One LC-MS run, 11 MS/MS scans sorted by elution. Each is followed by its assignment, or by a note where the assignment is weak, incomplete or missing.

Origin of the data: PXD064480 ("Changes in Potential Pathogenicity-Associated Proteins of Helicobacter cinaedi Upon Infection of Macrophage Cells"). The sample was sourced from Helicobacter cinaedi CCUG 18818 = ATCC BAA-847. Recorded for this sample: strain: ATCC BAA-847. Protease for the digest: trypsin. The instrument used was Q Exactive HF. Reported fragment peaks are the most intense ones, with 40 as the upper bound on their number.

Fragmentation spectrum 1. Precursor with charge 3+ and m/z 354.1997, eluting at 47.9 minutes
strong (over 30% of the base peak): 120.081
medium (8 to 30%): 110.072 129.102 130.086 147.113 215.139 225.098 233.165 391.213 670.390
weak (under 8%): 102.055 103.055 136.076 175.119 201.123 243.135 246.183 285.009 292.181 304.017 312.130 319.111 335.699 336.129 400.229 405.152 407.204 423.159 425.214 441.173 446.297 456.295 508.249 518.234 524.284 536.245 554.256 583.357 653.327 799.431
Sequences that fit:
1. FLESHSLVK isolated at M+1 (almost certain)
Explained peaks:
mz,ion
147.113,y1+
246.183,y2+
446.297,y4+
583.357,y5+
292.181,y5++
670.390,y6+
335.699,y6++
799.431,y7+
129.102,y1-H2O+
130.086,y1-NH3+
215.139,y4-NH3++
391.213,y7-H2O++
233.165,a2+
201.123,internal-SL
225.098,internal-SH
243.135,internal-LE
312.130,internal-SHS
425.214,internal-SHSL
441.173,internal-ESHS
102.055,E immonium
110.072,H immonium
120.081,F immonium

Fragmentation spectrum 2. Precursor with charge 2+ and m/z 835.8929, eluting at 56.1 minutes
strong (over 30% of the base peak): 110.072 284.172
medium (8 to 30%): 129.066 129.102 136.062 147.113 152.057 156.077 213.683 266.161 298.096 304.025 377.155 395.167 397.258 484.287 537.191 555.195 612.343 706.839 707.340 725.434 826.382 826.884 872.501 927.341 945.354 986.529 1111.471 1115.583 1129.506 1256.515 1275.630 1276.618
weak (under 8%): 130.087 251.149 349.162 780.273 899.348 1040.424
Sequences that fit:
1. EQHC(cam)ENFLQSLHK isolated at M+1 (almost certain)
Explained peaks:
mz,ion
147.113,y1+
284.172,y2+
397.258,y3+
484.287,y4+
612.343,y5+
725.434,y6+
872.501,y7+
986.529,y8+
1115.583,y9+
1275.630,y10+
706.839,y11++
395.167,b3+
555.195,b4+
945.354,b7+
129.102,y1-H2O+
130.087,y1-NH3+
266.161,y2-H2O+
377.155,b3-H2O+
537.191,b4-H2O+
780.273,b6-H2O+
927.341,b7-H2O+
1040.424,b8-H2O+
1256.515,b10-NH3+
826.382,p-H2O++
826.884,p-NH3++
251.149,internal-LH
298.096,internal-HC(cam)
110.072,H immonium
707.340,y11++ isotope

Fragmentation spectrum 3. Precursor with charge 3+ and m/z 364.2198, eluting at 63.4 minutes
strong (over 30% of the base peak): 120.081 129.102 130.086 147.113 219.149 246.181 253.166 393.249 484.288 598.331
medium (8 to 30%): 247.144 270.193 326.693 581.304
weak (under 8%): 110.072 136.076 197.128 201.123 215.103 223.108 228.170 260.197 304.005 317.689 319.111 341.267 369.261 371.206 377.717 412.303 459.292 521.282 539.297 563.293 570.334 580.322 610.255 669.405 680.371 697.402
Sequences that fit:
1. LRVDNVFVK isolated at M+1 (almost certain)
Explained peaks:
mz,ion
147.113,y1+
246.181,y2+
393.249,y3+
197.128,y3++
270.193,b2+
369.261,b3+
484.288,b4+
598.331,b5+
697.402,b6+
129.102,y1-H2O+
130.086,y1-NH3+
228.170,y2-H2O+
253.166,b2-NH3+
580.322,b5-H2O+
581.304,b5-NH3+
680.371,b6-NH3+
341.267,a3+
570.334,a5+
669.405,a6+
215.103,internal-VD
219.149,internal-VF-CO
247.144,internal-VF
371.206,internal-RVD
120.081,F immonium

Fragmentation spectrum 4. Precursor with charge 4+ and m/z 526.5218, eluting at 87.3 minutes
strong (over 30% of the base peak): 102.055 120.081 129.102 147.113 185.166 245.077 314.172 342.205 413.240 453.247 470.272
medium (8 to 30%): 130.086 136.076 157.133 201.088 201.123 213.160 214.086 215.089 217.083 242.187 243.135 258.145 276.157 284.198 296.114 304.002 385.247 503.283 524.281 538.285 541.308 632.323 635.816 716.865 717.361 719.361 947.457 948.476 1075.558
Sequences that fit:
1. KLNNAEDEIKDLSENLEK isolated at M+1 (almost certain)
Explained peaks:
mz,ion
147.113,y1+
276.157,y2+
503.283,y4+
632.323,y5+
719.361,y6+
947.457,y8+
1075.558,y9+
538.285,y9++
716.865,y12++
242.187,b2+
470.272,b4+
541.308,b5+
635.816,b11++
129.102,y1-H2O+
130.086,y1-NH3+
258.145,y2-H2O+
453.247,b4-NH3+
524.281,b5-NH3+
201.088,internal-AE
201.123,internal-LS
217.083,internal-SE
243.135,internal-EI
245.077,internal-ED
102.055,E immonium
717.361,y12++ isotope

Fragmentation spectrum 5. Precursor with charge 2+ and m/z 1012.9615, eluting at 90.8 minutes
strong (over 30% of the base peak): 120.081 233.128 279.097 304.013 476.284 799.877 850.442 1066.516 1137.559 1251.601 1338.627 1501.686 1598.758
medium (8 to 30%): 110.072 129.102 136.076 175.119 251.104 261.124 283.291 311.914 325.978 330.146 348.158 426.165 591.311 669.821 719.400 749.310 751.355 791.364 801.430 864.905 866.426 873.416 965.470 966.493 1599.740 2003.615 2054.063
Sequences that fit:
1. YDFPYSNATDMKDSLTR isolated at M+1 (almost certain)
Explained peaks:
mz,ion
175.119,y1+
476.284,y4+
591.311,y5+
719.400,y6+
850.442,y7+
965.470,y8+
1066.516,y9+
1137.559,y10+
1251.601,y11+
1338.627,y12+
669.821,y12++
1501.686,y13+
751.355,y13++
1598.758,y14+
799.877,y14++
873.416,y15++
279.097,b2+
426.165,b3+
791.364,y14-NH3++
864.905,y15-NH3++
251.104,a2+
233.128,internal-PY-CO
261.124,internal-PY
330.146,internal-PYS-H2O
348.158,internal-PYS
120.081,F immonium
136.076,Y immonium

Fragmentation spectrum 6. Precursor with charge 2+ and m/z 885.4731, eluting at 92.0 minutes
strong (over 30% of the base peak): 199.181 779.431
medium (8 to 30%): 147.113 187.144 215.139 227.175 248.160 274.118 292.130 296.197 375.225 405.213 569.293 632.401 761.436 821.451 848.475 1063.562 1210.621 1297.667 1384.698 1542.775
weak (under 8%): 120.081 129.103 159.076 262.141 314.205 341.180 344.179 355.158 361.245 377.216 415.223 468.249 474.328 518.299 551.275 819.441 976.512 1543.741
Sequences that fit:
1. LISASSFSQSEGTLITK isolated at M+1 (almost certain)
Explained peaks:
mz,ion
147.113,y1+
248.160,y2+
361.245,y3+
474.328,y4+
632.401,y6+
761.436,y7+
848.475,y8+
1063.562,y10+
1210.621,y11+
1297.667,y12+
1384.698,y13+
1542.775,y15+
227.175,b2+
314.205,b3+
129.103,y1-H2O+
296.197,b3-H2O+
199.181,a2+
159.076,internal-SA
187.144,internal-TL-CO
215.139,internal-TL
120.081,F immonium

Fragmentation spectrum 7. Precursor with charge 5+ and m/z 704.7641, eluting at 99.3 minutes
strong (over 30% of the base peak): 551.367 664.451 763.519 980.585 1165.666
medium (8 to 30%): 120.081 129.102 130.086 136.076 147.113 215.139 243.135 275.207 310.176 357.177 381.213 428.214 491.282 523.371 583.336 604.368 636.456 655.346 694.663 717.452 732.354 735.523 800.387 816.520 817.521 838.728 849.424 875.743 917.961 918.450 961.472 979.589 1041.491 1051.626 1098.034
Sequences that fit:
1. VRVPVIVNQDGFIC(cam)SHTAQSVRPFSDEVAYK isolated at M+1 (highly likely)
Explained peaks:
mz,ion
147.113,y1+
310.176,y2+
381.213,y3+
849.424,y15++
917.961,y16++
961.472,y17++
1041.491,y18++
694.663,y18+++
1098.034,y19++
732.354,y19+++
800.387,y21+++
838.728,y22+++
551.367,b5+
664.451,b6+
763.519,b7+
129.102,y1-H2O+
130.086,y1-NH3+
120.081,b2-NH3++
523.371,a5+
636.456,a6+
735.523,a7+
136.076,Y immonium

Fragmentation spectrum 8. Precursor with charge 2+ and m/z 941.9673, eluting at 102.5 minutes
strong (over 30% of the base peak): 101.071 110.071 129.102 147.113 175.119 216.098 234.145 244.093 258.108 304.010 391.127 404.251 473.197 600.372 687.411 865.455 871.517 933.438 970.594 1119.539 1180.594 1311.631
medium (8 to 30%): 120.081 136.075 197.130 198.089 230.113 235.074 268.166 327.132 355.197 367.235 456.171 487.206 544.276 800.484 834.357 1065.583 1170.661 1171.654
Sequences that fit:
1. NEM(ox)SSFAEVALSPVAVSK isolated at M+1 (almost certain)
Explained peaks:
mz,ion
147.113,y1+
234.145,y2+
404.251,y4+
600.372,y6+
687.411,y7+
800.484,y8+
871.517,y9+
970.594,y10+
1170.661,y12+
244.093,b2+
391.127,b3+
129.102,y1-H2O+
327.132,b3-CH4SO+
216.098,a2+
268.166,internal-PVA
355.197,internal-SPVA
367.235,internal-PVAV
120.081,F immonium

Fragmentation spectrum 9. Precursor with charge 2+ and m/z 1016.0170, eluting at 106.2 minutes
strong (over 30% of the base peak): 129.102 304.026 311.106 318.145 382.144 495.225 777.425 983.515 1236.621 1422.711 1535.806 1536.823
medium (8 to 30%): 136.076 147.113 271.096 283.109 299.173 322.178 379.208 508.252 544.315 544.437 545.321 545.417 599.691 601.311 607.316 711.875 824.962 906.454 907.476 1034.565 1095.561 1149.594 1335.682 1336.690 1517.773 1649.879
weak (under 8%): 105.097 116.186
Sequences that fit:
1. M(ox)YALLSVSDKEGIVEFGR isolated at M+1 (almost certain)
Explained peaks:
mz,ion
379.208,y3+
508.252,y4+
607.316,y5+
777.425,y7+
906.454,y8+
1034.565,y9+
1149.594,y10+
1236.621,y11+
1335.682,y12+
1422.711,y13+
711.875,y13++
1535.806,y14+
824.962,y15++
311.106,b2+
382.144,b3+
495.225,b4+
1517.773,y14-H2O+
318.145,b3-CH4SO+
544.315,b5-CH4SO+
283.109,a2+
983.515,p-CH4SO++
136.076,Y immonium
545.321,b5-CH4SO+ isotope
1336.690,y12+ isotope
1536.823,y14+ isotope

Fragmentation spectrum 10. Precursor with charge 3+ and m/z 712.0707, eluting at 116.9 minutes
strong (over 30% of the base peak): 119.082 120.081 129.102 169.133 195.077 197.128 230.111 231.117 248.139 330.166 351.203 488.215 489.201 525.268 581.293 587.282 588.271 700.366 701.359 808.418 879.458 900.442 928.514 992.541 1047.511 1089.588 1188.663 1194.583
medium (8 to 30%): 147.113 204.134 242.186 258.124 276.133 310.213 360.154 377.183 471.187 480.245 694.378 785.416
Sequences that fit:
1. QFTEVIKVPVLANITEFGK isolated at M+1 (almost certain)
Explained peaks:
mz,ion
147.113,y1+
204.134,y2+
351.203,y3+
480.245,y4+
581.293,y5+
694.378,y6+
808.418,y7+
879.458,y8+
992.541,y9+
1188.663,y11+
276.133,b2+
377.183,b3+
129.102,y1-H2O+
258.124,b2-H2O+
360.154,b3-NH3+
488.215,b4-H2O+
489.201,b4-NH3+
587.282,b5-H2O+
588.271,b5-NH3+
700.366,b6-H2O+
928.514,b8-NH3+
248.139,a2+
169.133,internal-VP-CO
197.128,internal-VP
242.186,internal-IK
310.213,internal-PVL
330.166,internal-TEV
120.081,F immonium

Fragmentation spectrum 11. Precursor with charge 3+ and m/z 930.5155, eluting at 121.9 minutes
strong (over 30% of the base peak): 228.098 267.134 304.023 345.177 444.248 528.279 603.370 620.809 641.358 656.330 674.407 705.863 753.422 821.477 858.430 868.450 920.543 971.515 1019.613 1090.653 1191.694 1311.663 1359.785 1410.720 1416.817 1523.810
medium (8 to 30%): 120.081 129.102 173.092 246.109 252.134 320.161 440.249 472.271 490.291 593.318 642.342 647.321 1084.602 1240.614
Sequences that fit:
1. SSAVVKN(deam)GNIITSTGPATAVVFALELTK (more likely than not)
2. SSAVVKNGN(deam)IITSTGPATAVVFALELTK (less likely)
The peaks do not settle the modification site.
Explained peaks for the leading candidate:
mz,ion
490.291,y4+
603.370,y5+
674.407,y6+
821.477,y7+
920.543,y8+
1019.613,y9+
1090.653,y10+
1191.694,y11+
1359.785,y13+
1416.817,y14+
246.109,b3+
345.177,b4+
444.248,b5+
858.430,b9+
971.515,b10+
1084.602,b11+
129.102,y1-H2O+
472.271,y4-H2O+
228.098,b3-H2O+
173.092,internal-AT
440.249,internal-PATAV
120.081,F immonium